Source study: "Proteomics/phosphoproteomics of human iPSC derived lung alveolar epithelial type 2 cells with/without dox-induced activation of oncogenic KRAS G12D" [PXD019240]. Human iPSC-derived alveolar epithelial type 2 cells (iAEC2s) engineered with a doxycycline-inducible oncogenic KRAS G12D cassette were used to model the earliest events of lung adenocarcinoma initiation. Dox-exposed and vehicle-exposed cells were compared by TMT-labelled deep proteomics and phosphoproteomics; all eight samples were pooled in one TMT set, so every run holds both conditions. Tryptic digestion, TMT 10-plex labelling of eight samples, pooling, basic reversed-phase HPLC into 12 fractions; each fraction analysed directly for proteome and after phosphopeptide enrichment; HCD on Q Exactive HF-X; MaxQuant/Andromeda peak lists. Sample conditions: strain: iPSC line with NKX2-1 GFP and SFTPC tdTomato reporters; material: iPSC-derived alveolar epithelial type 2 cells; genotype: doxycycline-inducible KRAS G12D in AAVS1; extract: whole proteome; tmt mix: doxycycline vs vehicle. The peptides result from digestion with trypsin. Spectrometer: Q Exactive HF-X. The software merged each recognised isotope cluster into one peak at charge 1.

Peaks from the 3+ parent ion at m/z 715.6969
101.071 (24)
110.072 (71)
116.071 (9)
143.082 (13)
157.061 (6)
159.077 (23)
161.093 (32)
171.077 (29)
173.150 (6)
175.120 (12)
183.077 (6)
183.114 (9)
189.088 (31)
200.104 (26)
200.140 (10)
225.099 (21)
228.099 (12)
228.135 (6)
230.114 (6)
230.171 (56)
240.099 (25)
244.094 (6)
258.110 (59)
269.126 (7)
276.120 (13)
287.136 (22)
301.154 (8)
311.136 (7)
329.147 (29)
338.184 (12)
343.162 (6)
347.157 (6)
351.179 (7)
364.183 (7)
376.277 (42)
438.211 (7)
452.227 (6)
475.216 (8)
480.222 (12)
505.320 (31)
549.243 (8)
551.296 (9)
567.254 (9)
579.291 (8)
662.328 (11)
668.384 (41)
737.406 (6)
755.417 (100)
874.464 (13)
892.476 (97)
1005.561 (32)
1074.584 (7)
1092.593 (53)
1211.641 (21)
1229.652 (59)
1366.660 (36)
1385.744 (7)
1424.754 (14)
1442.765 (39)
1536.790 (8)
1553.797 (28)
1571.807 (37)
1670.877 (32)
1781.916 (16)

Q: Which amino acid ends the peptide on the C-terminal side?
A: Lysine, symbol K.

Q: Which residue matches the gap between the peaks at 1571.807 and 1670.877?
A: Difference 99.070, in line with valine (V) (residue mass 99.068).

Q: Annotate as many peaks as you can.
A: 376.28 (y1 +K[TMT6plex]); 505.32 (y2 +E); 668.38 (y3 +Y); 755.42 (y4 +S); 892.48 (y5 +H); 1005.56 (y6 +L); 1092.59 (y7 +S); 1229.65 (y8 +H); 1385.74 (y10 +GV); 1442.77 (y11 +G); 1571.81 (y12 +E); 1670.88 (y13 +V); 189.09 (b2 +TS); 276.12 (b3 +S); 347.16 (b4 +A); 475.22 (b5 +Q); 737.41 (y4-H2O); 874.46 (y5-H2O); 1074.58 (y7-H2O); 1211.64 (y8-H2O); 1424.75 (y11-H2O); 1553.80 (y12-H2O); 1781.92 (y14-NH3); 171.08 (b2-H2O); 258.11 (b3-H2O); 329.15 (b4-H2O); 161.09 (a2); 159.08 (SA internal); 200.10 (AQ internal); 200.14 (QV-CO internal); 225.10 (HS internal); 228.14 (QV internal); 244.09 (EGG internal); 269.13 (SAQ-H2O internal); 287.14 (SAQ internal); 338.18 (HSL internal); 343.16 (VEGG internal); 351.18 (GGVH internal); 101.07 (imm(Q)); 110.07 (imm(H)); 230.17 (intact tag)

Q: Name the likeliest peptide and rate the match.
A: TSSAQVEGGVHSLHSYEK[TMT6plex]
Assignment confidence: very high

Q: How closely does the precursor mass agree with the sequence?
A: With a calculated m/z of 715.6973, the error comes to -0.6 ppm.

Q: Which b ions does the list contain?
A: b2, b3, b4 and b5.

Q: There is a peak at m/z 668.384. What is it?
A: The ion observed at m/z 668.384 is y3. It represents the last 3 residues (YEK), charge 1+.